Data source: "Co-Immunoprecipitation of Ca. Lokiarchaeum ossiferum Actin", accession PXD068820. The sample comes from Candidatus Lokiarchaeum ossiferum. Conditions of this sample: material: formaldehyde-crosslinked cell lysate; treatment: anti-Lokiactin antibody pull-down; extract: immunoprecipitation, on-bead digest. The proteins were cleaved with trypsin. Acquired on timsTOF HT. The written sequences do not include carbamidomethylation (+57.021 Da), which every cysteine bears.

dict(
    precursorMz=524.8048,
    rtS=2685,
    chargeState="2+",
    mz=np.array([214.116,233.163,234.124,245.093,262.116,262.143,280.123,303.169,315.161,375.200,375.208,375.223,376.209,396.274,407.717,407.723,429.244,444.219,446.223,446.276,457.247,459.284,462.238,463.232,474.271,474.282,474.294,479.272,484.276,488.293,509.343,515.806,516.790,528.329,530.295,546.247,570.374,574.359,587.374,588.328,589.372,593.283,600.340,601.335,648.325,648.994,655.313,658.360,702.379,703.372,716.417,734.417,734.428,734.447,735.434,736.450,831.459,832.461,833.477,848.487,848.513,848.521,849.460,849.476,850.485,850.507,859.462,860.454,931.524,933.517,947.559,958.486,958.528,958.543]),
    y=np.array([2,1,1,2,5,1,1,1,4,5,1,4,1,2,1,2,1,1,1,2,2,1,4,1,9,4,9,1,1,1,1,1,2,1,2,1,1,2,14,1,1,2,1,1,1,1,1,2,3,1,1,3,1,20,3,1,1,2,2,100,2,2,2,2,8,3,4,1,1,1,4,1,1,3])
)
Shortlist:
1) TVNFIVIDK (high, 99%)
Formula: C49H81N11O14 | Calculated mass: 1047.5964 Da | Precursor mass error: -1.3 ppm | Matched intensity: 64% | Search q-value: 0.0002 | Source protein: Small ribosomal subunit protein uS17 (rps17, A0ABY6HUU1) | Protein positions: 101-109 | Protein's organism: Candidatus Lokiarchaeum | Observed mass: 1047.595 Da | Order taken from the database: D8-K9
Ions assigned:
mz,ion
262.143,y2
375.223,y3
474.294,y4
587.374,y5
734.447,y6
848.487,y7
947.559,y8
474.282,y8 2+
315.161,b3
462.238,b4
831.459,y7-NH3
444.219,b4-H2O
515.806,precursor-H2O 2+
375.200,internal NFI
474.271,internal VNFI